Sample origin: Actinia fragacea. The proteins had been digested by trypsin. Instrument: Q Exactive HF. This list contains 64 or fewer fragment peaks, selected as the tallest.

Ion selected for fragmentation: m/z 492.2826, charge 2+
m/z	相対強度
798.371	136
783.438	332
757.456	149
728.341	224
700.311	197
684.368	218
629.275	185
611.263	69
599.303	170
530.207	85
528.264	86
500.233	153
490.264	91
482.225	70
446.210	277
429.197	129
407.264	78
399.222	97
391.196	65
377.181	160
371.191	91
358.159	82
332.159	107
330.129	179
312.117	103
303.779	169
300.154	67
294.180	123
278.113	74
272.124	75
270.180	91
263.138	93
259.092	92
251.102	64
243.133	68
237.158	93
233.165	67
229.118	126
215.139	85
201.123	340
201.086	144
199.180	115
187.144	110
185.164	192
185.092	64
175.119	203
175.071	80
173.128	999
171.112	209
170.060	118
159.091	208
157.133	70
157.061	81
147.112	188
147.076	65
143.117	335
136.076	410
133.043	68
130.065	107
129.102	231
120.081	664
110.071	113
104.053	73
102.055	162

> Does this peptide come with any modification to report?
None.

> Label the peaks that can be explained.
173.128  a2+
120.081  imm F
136.076  imm Y
201.123  b2+
783.438  y6+
129.102  y1-H2O+
684.368  y5+
147.112  y1+
377.181  internal VYN
294.180  y2+
490.264  internal LVYN
407.264  y3+
391.196  internal YNL

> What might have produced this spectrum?
SLVYNLFK (0.95)